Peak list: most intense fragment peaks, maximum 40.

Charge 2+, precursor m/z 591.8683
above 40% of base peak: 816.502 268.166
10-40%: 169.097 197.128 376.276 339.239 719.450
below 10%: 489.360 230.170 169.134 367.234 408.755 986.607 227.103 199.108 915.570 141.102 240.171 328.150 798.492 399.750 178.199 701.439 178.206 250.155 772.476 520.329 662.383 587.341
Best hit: VPAVPETLK[TMT6plex] - very strong
Mods: a TMT 6/10/11-plex tag on K9
Formula: C52[13C]4H96N11[15N]O15
Intensity explained: 97%
Backbone bonds with an ion: 6 of 8
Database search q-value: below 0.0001
Species: Mus musculus
Residues whose order the peaks leave open: V1-P2, E6-T7
Ions assigned: int(PA-CO) at 141.102 | int(PA) at 169.097 | a(2)+ at 169.134 | b(2)+ at 197.128 | int(PE-CO) at 199.108 | int(PE) at 227.103 | whole tag at 230.170 | a(3)+ at 240.171 | b(3)-H2O+ at 250.155 | b(3)+ at 268.166 | int(PET) at 328.150 | a(4)+ at 339.239 | b(4)+ at 367.234 | y(1)+ at 376.276 | y(5)-H2O++ at 399.750 | y(5)++ at 408.755 | y(2)+ at 489.360 | y(4)-H2O+ at 701.439 | y(4)+ at 719.450 | y(5)-H2O+ at 798.492 | y(5)+ at 816.502 | y(6)+ at 915.570 | y(7)+ at 986.607

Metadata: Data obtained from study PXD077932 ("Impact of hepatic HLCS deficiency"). Sample: Mus musculus. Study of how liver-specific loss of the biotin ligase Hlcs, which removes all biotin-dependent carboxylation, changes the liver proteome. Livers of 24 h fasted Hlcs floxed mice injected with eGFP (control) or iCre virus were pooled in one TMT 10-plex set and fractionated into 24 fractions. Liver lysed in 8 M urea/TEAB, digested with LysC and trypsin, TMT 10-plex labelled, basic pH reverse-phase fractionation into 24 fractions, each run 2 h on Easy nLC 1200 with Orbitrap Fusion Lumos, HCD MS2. The sample: run type: fraction series; material: liver; genotype: Hlcs floxed; time: 24 h fasted; tmt mix: eGFP-injected control and iCre-injected Hlcs liver knockout; fraction: 17. Enzyme: trypsin. Instrument used: Orbitrap Fusion Lumos. Fragmentation used: HCD.